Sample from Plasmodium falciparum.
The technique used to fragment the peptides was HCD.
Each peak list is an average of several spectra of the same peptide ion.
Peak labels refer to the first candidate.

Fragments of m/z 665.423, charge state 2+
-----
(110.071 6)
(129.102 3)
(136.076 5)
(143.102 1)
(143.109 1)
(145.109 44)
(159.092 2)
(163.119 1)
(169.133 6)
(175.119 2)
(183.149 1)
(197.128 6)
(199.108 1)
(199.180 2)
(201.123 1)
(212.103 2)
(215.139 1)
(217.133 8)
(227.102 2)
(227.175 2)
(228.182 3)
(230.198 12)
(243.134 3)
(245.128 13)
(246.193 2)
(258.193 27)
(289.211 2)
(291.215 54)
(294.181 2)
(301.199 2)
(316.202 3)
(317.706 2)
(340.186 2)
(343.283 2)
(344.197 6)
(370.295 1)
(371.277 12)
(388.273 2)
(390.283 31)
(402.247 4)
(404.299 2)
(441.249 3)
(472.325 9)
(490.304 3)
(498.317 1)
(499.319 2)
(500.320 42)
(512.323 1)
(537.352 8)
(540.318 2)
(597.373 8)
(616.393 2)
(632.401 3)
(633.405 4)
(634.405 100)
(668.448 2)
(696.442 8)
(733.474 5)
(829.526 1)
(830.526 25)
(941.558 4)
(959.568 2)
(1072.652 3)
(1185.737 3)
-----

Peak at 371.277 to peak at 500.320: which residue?
The residue matching the gap of 129.043 is glutamate (E), residue mass 129.043.

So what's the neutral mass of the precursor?
Mass (neutral) 1328.831 Da, computed as (m/z − 1.00728) × 2.

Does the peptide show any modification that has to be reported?
Yes, report an iTRAQ 4-plex tag on the N-terminus and an iTRAQ 4-plex tag on K9.

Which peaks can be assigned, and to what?
291.215 = y1, 390.283 = y2, 537.352 = y3, 634.405 = y4, 317.706 = y4^2+, 733.474 = y5, 830.526 = y6, 959.568 = y7, 1072.652 = y8, 258.193 = b1, 371.277 = b2, 500.320 = b3, 597.373 = b4, 696.442 = b5, 616.393 = y4-H2O, 941.558 = y7-H2O, 230.198 = a1, 343.283 = a2, 472.325 = a3, 668.448 = a5, 169.133 = internal-PV-CO, 197.128 = internal-PV, 199.108 = internal-EP-CO, 215.139 = internal-LE-CO, 217.133 = internal-PF-CO, 227.102 = internal-EP, 243.134 = internal-LE, 245.128 = internal-PF, 294.181 = internal-PVP, 340.186 = internal-LEP, 344.197 = internal-VPF, 441.249 = internal-PVPF, 540.318 = internal-PVPFV, 145.109 = whole tag

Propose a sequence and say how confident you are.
{"(+144.10)-LLEPVPFVK(+144.10)": "99%"}